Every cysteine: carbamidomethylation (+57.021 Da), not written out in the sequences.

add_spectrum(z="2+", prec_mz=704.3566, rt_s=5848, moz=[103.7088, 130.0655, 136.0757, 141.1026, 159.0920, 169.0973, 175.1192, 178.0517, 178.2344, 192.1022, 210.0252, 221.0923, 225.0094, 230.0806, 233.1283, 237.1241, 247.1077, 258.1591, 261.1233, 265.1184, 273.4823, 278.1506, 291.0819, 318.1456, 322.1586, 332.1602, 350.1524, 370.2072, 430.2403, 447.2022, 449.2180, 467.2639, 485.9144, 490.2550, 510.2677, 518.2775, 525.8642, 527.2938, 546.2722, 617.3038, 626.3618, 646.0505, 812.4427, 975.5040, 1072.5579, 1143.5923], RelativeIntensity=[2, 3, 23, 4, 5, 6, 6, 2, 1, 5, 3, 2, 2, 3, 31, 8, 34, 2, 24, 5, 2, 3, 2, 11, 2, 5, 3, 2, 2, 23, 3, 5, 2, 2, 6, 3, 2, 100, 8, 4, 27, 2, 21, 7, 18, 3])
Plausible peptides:
1. YTAPYWVPPSAR (very strong)
Chemical formula: C68H94N16O17
Theoretical neutral mass: 1406.6983 Da
Backbone bonds with an ion: 8 of 11
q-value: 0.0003
Measured neutral mass: 1406.699 Da
Residues whose order the peaks leave open: Y1-T2, P9-A11
Matched peaks: 175.1192 y1 | 430.2403 y4 | 527.2938 y5 | 626.3618 y6 | 812.4427 y7 | 975.5040 y8 | 1072.5579 y9 | 1143.5923 y10 | 265.1184 b2 | 510.2677 y5-NH3 | 247.1077 b2-H2O | 318.1456 b3-H2O | 237.1241 a2 | 141.1026 internal AP-CO | 169.0973 internal AP | 233.1283 internal PY-CO | 261.1233 internal PY | 332.1602 internal APY | 350.1524 internal YW | 447.2022 internal PYW | 449.2180 internal YWV | 546.2722 internal PYWV | 136.0757 immonium Y | 159.0920 immonium W

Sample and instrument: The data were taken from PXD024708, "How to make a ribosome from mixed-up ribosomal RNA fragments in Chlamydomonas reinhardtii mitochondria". Taxon: Chlamydomonas reinhardtii. Digestion: trypsin. The instrument in this experiment was Q Exactive.